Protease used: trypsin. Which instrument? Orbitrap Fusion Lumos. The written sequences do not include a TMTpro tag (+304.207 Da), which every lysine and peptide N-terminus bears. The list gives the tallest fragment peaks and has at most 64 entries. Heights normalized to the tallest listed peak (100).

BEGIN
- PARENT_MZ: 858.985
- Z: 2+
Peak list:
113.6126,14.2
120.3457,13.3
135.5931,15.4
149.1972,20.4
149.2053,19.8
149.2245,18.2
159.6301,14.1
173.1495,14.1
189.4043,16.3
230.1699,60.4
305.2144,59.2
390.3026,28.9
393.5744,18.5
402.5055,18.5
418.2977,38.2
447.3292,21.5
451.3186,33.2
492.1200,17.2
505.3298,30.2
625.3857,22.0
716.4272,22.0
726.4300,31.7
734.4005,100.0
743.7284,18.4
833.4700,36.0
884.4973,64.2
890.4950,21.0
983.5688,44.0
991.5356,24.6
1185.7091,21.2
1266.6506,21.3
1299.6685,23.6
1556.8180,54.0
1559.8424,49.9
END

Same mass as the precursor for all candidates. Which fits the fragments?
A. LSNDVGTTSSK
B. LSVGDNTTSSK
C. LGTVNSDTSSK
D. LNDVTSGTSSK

A, that is, LSNDVGTTSSK.

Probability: 99%
Annotated peaks:
  451.3186 y1
  625.3857 y3
  726.4300 y4
  884.4973 y6
  983.5688 y7
  1299.6685 y10
  418.2977 b1
  505.3298 b2
  734.4005 b4
  833.4700 b5
  890.4950 b6
  991.5356 b7
  1266.6506 b10
  390.3026 a1
  305.2144 tag ion